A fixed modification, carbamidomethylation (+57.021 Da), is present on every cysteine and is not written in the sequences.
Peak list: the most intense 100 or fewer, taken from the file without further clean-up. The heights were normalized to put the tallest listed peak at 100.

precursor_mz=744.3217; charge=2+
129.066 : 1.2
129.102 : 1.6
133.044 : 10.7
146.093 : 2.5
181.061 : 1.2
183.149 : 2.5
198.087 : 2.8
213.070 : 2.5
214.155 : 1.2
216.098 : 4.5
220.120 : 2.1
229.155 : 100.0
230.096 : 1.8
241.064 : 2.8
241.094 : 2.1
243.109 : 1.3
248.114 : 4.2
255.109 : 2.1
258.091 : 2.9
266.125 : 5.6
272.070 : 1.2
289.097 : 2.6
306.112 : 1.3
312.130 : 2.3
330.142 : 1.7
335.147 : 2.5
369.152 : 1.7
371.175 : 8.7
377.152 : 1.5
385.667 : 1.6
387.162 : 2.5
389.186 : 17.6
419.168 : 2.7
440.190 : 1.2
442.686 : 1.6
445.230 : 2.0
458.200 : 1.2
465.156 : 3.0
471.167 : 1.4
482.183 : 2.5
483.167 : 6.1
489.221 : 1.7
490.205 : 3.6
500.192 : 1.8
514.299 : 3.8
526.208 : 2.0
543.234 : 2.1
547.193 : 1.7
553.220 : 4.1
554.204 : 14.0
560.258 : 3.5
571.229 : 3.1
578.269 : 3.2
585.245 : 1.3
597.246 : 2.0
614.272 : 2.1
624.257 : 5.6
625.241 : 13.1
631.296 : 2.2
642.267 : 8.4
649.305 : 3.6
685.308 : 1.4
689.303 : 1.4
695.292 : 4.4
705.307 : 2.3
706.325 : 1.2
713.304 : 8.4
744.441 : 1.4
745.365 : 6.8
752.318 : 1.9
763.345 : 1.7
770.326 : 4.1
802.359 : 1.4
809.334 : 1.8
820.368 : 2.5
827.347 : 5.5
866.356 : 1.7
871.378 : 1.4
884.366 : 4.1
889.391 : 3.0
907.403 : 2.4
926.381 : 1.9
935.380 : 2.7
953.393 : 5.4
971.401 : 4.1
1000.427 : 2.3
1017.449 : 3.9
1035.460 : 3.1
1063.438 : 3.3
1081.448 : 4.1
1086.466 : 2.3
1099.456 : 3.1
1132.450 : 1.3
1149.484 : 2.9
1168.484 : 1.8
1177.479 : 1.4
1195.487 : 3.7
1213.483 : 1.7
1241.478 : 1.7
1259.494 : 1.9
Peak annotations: AG internal 129.066 | imm(C(cam)) 133.044 | SQ-H2O internal 198.087 | SQ internal 216.098 | y2 229.155 | CP-CO internal 230.096 | AGGG internal 243.109 | b2-H2O 248.114 | CP internal 258.091 | b2 266.125 | QC internal 289.097 | SM(ox)A internal 306.112 | GGSQ internal 330.142 | b3-H2O 335.147 | y3-H2O 371.175 | b8-NH3++ 377.152 | b8++ 385.667 | y3 389.186 | b10++ 442.686 | b4-H2O 482.183 | b4-NH3 483.167 | b4 500.192 | a5 543.234 | b5-H2O 553.220 | b5-NH3 554.204 | b5 571.229 | b6-CH4SO 578.269 | a6 614.272 | b6-H2O 624.257 | b6-NH3 625.241 | b6 642.267 | b7-CH4SO 649.305 | a7 685.308 | b7-H2O 695.292 | b8-CH4SO 706.325 | b7 713.304 | b8-H2O 752.318 | b9-CH4SO 763.345 | b8 770.326 | b9-H2O 809.334 | b10-CH4SO 820.368 | b9 827.347 | b10-H2O 866.356 | b10 884.366 | b11-CH4SO 907.403 | b11-H2O 953.393 | b11 971.401 | b12-CH4SO 1035.460 | b12-H2O 1081.448 | b12 1099.456 | b13-CH4SO 1195.487 | b13-H2O 1241.478 | b13 1259.494
Suggested sequence: QHSM(ox)AAAGGGSQCPL
Match confidence: 0.99
Mods: oxidation on M4 | Molecular formula: C58H94N20O22S2 | Calculated mass: 1486.6293 Da | Precursor error: -0.3 ppm | Intensity explained: 75% | Cleavages seen: 11 of 14 | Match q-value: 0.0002 | Protein: Probable holocytochrome-c-type synthase (cchl-1, P53703) | Protein positions: 24-38 | Taxon: Caenorhabditis elegans | Measured neutral mass: 1486.629 Da | Specificity: one end was not made by the enzyme | Stretches of unproven order: Q1-H2, S3-M4, P14-L15

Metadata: Sampled organism(s): Caenorhabditis elegans. Meiotic nuclei isolated from young adults; anti-HA immunoprecipitation of SYP-4::HA, SDS-PAGE, in-gel trypsin or chymotrypsin digestion; nanoLC C18 (HSS T3) coupled to Orbitrap Fusion Lumos, positive mode, data-dependent MS/MS; Mascot search with phospho (STY). Experimental condition: strain: syp-4::ha(ie29); gfp::cosa-1(meIs8); genotype: HA-tagged SYP-4, GFP-tagged COSA-1; material: meiotic nuclei from germline; time: young adult (48 hours after L1); medium: peptone-enriched nematode growth medium with E. coli OP50; treatment: bait: anti-HA antibody (SYP-4::HA); extract: anti-HA immunoprecipitation, in-gel digestion. enzyme=chymotrypsin.